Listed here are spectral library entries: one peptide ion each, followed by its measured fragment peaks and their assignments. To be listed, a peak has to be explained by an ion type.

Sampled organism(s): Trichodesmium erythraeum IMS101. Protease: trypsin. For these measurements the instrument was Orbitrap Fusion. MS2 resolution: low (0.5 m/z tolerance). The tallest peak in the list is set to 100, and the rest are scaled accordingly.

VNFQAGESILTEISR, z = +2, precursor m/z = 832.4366
175.10 8 y1
197.07 7 b2-17
214.14 40 b2
244.15 3 y2-18
262.18 15 y2
344.17 9 b3-17
357.13 4 y3-18
361.16 16 b3
362.13 3 b3 iso1
375.23 9 y3
461.23 7 a4
472.24 6 b4-17
489.25 5 b4
504.24 8 y4
543.22 9 b5-17
560.26 4 b5
600.27 3 b6-17
605.36 19 y5
606.31 5 y5 iso1
718.37 33 y6
900.53 4 y8-18
918.49 52 y8
919.49 14 y8 iso1
1029.48 3 y9-18
1047.52 16 y9
1048.55 8 y9 iso1
1086.53 7 y10-18
1104.57 100 y10
1105.52 47 y10 iso1
1157.56 8 y11-18
1175.57 93 y11
1285.59 3 y12-18
1286.60 9 y12-17
1287.60 7 y12-17 iso1
1303.59 20 y12
1304.62 11 y12 iso1
1450.70 8 y13
1451.69 6 y13 iso1
Match confidence: 99%

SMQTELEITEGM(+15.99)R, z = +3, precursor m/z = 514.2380
175.06 22 y1
201.05 11 b2-18
219.11 11 b2
347.10 9 b3
379.12 44 y3
426.16 11 y7^2
430.10 18 b4-18
490.17 8 y4-18
559.17 23 b5-18
577.20 16 b5
609.23 100 y5
672.26 11 b6-18
690.27 14 b6
722.28 32 y6
723.27 13 y6 iso1
801.30 12 b7-18
819.28 8 b7
851.31 10 y7
Match confidence: 99%

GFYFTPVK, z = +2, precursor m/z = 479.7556
136.00 72 imm Y
147.07 24 y1
177.04 90 a2
187.07 63 b2-18
205.13 17 b2
228.15 13 y2-18
343.22 100 y3
444.28 36 y4
445.18 11 y4 iso1
515.30 55 b4
591.33 16 y5
736.41 10 y6-18
754.37 30 y6
755.41 18 y6 iso1
Match confidence: 99%